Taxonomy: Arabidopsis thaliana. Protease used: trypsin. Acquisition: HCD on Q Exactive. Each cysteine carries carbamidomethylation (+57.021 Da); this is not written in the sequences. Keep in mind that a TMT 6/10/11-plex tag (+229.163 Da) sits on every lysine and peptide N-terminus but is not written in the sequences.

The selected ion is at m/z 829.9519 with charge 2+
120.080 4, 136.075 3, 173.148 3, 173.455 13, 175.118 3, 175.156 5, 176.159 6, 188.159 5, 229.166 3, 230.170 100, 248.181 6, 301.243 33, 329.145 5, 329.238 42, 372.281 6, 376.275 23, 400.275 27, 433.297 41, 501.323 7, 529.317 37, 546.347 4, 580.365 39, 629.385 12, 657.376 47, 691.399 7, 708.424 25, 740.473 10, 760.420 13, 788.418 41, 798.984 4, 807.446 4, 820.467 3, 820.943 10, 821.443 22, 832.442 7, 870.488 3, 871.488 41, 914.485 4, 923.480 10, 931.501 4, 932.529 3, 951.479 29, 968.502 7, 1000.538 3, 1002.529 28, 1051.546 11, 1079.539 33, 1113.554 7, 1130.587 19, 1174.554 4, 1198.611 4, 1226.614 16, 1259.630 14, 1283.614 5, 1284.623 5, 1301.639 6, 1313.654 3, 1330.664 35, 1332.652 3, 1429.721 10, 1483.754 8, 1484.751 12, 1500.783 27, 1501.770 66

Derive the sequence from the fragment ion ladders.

The precursor m/z of 829.9519 at charge 2+ translates to a neutral mass of 1657.889 Da.

y ladder from the C-terminus, baseline water + proton = 19.018:
y1 376.275: +357.257 = K(+229.16)
y2 433.297: +57.022 = G
y3 580.365: +147.068 = F
y4 708.424: +128.059 = Q
y5 871.488: +163.064 = Y
y6 1002.529: +131.041 = M
y7 1130.587: +128.058 = Q
y8 1259.630: +129.043 = E
y9 1330.664: +71.034 = A
Whole peptide (MH+) minus the last y ion: 328.23 = V with the terminal +229.16

b ladder, read from the N-terminal end, beginning with a proton (1.007):
b1 329.238: +328.231 = V with the terminal +229.16
b2 400.275: +71.037 = A
b3 529.317: +129.042 = E
b4 657.376: +128.059 = Q
b5 788.418: +131.042 = M
b6 951.479: +163.061 = Y
b7 1079.539: +128.060 = Q
b8 1226.614: +147.075 = F
Delta (MH+ - H2O - last b): 414.27 = a gap that fits G + K(+229.16) (order open)

The match is the peptide VAEQMYQFGK. Its calculated mass is 1657.890 Da.

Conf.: almost certain
Labelled peaks: immonium F at 120.080, immonium Y at 136.075, cleaved tag at 230.170, a(1) at 301.243, internal AEQ at 329.145, b(1) at 329.238, a(2) at 372.281, y(1) at 376.275, b(2) at 400.275, y(2) at 433.297, a(3) at 501.323, b(3) at 529.317, y(3) at 580.365, a(4) at 629.385, b(4) at 657.376, y(4)-NH3 at 691.399, y(4) at 708.424, a(5) at 760.420, b(5) at 788.418, parent-H2O(2+) at 820.943, parent-NH3(2+) at 821.443, y(5) at 871.488, a(6) at 923.480, b(6) at 951.479, y(6) at 1002.529, a(7) at 1051.546, b(7) at 1079.539, y(7)-NH3 at 1113.554, y(7) at 1130.587, a(8) at 1198.611, b(8) at 1226.614, y(8) at 1259.630, y(9) at 1330.664